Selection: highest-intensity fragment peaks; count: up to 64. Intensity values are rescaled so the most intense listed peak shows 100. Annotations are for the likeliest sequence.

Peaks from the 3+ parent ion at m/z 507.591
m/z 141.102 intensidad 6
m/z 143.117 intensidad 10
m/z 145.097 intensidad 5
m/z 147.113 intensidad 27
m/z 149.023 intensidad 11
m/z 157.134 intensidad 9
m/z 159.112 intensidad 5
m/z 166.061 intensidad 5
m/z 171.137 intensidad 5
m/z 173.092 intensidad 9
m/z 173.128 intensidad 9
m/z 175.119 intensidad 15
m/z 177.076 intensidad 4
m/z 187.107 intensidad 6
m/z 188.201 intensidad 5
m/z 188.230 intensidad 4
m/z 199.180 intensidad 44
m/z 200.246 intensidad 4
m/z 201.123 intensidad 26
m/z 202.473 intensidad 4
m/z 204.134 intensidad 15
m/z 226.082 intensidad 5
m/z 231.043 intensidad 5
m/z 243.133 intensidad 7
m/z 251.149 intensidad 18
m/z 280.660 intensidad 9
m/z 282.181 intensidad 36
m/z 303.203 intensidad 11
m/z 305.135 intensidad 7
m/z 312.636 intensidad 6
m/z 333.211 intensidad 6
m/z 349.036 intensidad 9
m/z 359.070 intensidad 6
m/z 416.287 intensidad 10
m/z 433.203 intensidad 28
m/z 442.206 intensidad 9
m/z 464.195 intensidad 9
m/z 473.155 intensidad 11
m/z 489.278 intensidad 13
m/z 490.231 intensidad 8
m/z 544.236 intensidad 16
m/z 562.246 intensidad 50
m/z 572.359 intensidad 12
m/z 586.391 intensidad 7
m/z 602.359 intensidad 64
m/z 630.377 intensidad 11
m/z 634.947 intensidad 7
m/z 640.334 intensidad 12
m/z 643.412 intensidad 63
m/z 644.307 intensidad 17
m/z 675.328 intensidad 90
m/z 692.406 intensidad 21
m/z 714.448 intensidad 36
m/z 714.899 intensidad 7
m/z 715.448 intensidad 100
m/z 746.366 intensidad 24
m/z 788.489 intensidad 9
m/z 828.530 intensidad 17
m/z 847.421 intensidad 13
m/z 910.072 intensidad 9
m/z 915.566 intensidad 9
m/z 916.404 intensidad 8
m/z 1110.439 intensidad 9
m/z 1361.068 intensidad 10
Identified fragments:
  143.117 a2
  147.113 y1
  187.107 y2-NH3
  204.134 y2
  433.203 b4
  490.231 b5
  544.236 y5-H2O
  562.246 y5
  675.328 y6
  746.366 y7
  847.421 y8
Peptide call: IGDFGLATALENDGK
Probability correct: 99%
Chemical formula: C66H105N17O24
Monoisotopic mass: 1519.7518 Da
Share of listed intensity explained: 27%
Bonds covered: 8 of 14
Source protein: Interferon-induced, double-stranded RNA-activated protein kinase (Eif2ak2, Q03963)
Position in protein: 392-406
Organism: Mus musculus
Residues the ladder does not order: I1-F4, L6-A7, E11-D13

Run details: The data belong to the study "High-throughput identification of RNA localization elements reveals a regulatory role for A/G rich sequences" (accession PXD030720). The material is from Mus musculus. Sample details: material: RNA pull-down eluate from differentiated neuronal cell lysate; extract: desthiobiotinylated RNA affinity purification. The protease here was trypsin. The experiment used Q Exactive HF as its mass spectrometer. Fragment m/z values are singly charged equivalents where a charge could be assigned, and as recorded otherwise.